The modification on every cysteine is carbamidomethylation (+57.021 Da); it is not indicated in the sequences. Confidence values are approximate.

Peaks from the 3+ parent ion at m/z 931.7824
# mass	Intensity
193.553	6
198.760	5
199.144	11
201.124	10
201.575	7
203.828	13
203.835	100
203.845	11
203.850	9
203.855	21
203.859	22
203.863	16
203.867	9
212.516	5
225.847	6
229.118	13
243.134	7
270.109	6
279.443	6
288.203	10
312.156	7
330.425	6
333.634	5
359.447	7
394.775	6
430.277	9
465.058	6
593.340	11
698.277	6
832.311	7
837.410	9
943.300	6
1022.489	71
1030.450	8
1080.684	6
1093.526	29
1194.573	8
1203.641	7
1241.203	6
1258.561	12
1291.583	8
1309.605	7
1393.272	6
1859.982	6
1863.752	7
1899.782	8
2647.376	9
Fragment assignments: 288.203 is y2, 430.277 is y4, 593.340 is y5, 837.410 is y7, 1022.489 is y9, 1093.526 is y10, 1194.573 is y11, 1309.605 is y12, 199.144 is b2, 1030.450 is b9, 1258.561 is b11, 1291.583 is y12-H2O
Sequence: VVLDGEECQIDILDTAGQEDYAAIR - 90%
Chemical formula: C118H189N31O45S; Calculated mass: 2792.3175 Da; Mass error: +2.8 ppm; Matched intensity: 34%; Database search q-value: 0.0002

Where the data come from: The digestion used trypsin. The spectra were recorded on Q Exactive.